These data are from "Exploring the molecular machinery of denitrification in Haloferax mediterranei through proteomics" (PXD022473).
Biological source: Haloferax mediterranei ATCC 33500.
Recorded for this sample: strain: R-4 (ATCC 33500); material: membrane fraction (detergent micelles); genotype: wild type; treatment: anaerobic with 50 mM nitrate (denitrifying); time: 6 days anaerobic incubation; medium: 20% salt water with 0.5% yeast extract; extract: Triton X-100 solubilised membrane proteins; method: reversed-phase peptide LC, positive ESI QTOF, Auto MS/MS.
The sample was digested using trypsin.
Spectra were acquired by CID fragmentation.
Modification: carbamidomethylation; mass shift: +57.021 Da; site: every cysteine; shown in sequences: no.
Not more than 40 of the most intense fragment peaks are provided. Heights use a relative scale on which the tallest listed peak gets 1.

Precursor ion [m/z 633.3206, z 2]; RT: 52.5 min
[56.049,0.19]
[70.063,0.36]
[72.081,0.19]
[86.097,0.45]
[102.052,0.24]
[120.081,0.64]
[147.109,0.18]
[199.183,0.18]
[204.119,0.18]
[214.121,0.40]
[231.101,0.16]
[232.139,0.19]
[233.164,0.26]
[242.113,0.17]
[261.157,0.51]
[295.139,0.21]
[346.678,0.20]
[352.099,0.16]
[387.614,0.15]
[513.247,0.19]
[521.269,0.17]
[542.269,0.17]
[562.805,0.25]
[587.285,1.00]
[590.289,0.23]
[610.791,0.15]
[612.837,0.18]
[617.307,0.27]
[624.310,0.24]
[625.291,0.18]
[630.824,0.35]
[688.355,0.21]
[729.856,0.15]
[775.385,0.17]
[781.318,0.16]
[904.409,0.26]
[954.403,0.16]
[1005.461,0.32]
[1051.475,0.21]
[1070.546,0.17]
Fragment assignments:
y5 617.307
y6 +A 688.355
y7 +S 775.385
y8 +E 904.409
y9 +T 1005.461
b2 +LF 261.157
a2 233.164
precursor-H2O++ 624.310
imm L/I 86.097
imm E 102.052
imm F 120.081
Rank 1: LFTESAGAWQR
Reliability: confident, 99%
Mods: none | Protein match: Gamma-glutamylputrescine synthetase (glnA2, I3R584) | Position in protein: 429-439 | Precursor neutral mass: 1264.627 Da